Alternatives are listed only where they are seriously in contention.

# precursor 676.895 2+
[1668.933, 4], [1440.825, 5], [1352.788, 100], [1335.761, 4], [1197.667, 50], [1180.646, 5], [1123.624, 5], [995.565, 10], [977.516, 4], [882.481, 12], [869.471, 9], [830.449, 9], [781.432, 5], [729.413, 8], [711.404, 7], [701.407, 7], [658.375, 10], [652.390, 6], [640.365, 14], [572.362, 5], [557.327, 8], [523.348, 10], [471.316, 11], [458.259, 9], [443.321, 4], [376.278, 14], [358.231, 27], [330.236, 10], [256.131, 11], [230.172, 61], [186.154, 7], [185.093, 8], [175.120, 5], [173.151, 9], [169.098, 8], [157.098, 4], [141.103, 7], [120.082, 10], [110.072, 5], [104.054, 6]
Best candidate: (+229.16)-QITEEFK(+229.16) (99%)
PTMs: a TMT 6/10/11-plex tag on the N-terminus and a TMT 6/10/11-plex tag on K7
Formula: C56[13C]8H103N11[15N]2O18
Theoretical neutral mass: 1351.7753 Da
Share of listed intensity explained: 59%
Bond coverage: 6 of 6
Protein: ABC transporter substrate-binding protein (ttg2D, Q0K680)
Residues: 96-102
Order not shown by the fragments: none
Peak identities:
[1668.933, 4] ?, [1440.825, 5] ?, [1352.788, 100] precursor, [1335.761, 4] ?, [1197.667, 50] ?, [1180.646, 5] ?, [1123.624, 5] ?, [995.565, 10] y6, [977.516, 4] b6, [882.481, 12] y5, [869.471, 9] ?, [830.449, 9] b5, [781.432, 5] y4, [729.413, 8] ?, [711.404, 7] ?, [701.407, 7] b4, [658.375, 10] ?, [652.390, 6] y3, [640.365, 14] ?, [572.362, 5] b3, [557.327, 8] ?, [523.348, 10] y2, [471.316, 11] b2, [458.259, 9] ?, [443.321, 4] a2, [376.278, 14] y1, [358.231, 27] b1, [330.236, 10] a1, [256.131, 11] ?, [230.172, 61] intact tag, [186.154, 7] ?, [185.093, 8] ?, [175.120, 5] ?, [173.151, 9] ?, [169.098, 8] ?, [157.098, 4] ?, [141.103, 7] ?, [120.082, 10] immonium F, [110.072, 5] ?, [104.054, 6] ?

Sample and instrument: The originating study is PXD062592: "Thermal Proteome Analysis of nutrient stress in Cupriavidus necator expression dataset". Sample: Cupriavidus necator H16. The sample: strain: H16; material: cells. Protein digestion was performed with trypsin. Instrument of acquisition: Q Exactive. Fragment m/z values are singly charged equivalents where a charge could be assigned, and as recorded otherwise.